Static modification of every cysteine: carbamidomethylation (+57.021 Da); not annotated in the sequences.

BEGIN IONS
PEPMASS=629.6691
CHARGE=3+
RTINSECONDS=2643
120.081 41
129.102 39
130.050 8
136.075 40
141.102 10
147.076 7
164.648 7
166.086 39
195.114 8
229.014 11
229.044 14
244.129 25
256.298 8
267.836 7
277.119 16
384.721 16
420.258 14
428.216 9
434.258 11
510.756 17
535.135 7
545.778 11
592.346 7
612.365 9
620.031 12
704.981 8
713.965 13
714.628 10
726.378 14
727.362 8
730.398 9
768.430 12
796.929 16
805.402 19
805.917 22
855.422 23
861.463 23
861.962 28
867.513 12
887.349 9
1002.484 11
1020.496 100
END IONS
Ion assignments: [(166.086, "y1+ +F"), (1020.496, "y8+"), (510.756, "y8++"), (129.102, "b2++ +KK"), (768.430, "b8+"), (384.721, "b8++"), (867.513, "b9+ +V"), (434.258, "b9++"), (796.929, "b15++"), (861.463, "b16++ +E"), (277.119, "y2-H2O+"), (1002.484, "y8-H2O+"), (592.346, "b6-H2O+"), (726.378, "int. PLRTEE"), (120.081, "imm. F"), (861.962, "b16++ iso1")]
Sequences that fit:
- KKQAGPASVPLRTEEEF: fairly high
Modifications: none
Elemental formula: C83H135N23O27
Monoisotopic mass: 1885.9898 Da
Precursor error: -2.3 ppm
Share of listed intensity explained: 55%
Backbone bonds with an ion: 5 of 16
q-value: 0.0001
From protein: Protein disulfide-isomerase A3 (PDIA3, P30101)
Location: 129-145
Organism: Homo sapiens
Precursor neutral mass: 1885.985 Da
Stretches of unproven order: Q3-S8, P10-E15

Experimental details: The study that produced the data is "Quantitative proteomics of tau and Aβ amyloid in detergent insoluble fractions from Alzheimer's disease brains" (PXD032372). In terms of species, the sample is from Homo sapiens. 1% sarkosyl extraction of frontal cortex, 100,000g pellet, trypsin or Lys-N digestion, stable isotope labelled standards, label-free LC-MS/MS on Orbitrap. Sample details: material: frontal cortex; clinical group: Alzheimer's disease. Peptides were produced with Lys-N as the protease. How were the spectra acquired? On Orbitrap Eclipse, using HCD.